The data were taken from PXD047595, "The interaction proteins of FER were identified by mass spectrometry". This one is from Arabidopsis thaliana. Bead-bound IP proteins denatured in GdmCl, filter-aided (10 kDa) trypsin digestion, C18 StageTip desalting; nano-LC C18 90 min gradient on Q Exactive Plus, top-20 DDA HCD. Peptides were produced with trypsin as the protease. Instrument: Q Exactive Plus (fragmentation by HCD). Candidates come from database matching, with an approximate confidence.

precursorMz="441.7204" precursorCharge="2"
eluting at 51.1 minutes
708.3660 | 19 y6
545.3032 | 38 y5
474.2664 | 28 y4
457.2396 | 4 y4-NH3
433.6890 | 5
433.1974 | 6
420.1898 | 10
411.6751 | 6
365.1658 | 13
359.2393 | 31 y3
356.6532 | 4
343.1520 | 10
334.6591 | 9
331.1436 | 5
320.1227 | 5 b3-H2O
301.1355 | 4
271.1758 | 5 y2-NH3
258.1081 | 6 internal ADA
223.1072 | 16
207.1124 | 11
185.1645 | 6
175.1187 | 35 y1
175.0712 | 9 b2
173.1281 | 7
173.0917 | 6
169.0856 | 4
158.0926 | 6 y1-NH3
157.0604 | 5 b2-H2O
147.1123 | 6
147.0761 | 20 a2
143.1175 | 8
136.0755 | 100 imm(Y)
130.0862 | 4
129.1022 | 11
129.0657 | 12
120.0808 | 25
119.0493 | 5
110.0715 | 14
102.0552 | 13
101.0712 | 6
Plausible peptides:
1. SSYADALR - 99%
Modifications: none
Mass error: +2.2 ppm
Neutral mass: 881.426 Da
Order not shown by the fragments: A6-L7